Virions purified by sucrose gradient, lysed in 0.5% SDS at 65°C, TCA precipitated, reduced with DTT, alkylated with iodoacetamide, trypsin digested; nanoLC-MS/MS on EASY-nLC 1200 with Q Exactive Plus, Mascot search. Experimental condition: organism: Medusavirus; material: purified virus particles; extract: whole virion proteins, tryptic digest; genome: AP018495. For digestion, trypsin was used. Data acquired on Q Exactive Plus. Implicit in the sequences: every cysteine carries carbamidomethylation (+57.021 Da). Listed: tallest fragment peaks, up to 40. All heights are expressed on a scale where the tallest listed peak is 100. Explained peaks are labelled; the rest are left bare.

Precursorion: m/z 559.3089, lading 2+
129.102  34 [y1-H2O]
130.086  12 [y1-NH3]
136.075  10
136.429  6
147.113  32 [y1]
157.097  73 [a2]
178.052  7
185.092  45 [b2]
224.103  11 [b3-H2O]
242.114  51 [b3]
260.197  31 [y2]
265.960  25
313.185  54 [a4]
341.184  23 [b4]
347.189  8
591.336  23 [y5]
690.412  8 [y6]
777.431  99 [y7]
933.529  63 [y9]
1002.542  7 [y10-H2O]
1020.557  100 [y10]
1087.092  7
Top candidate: PSGVSVTTELK
Probability: 0.99
Next best: nothing close
Elemental formula: C48H84N12O18; Theoretical neutral mass: 1116.6027 Da; Error: +0.5 ppm; Share of listed intensity explained: 91%; Cleavages seen: 8 of 10; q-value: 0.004; Precursor neutral mass: 1116.603 Da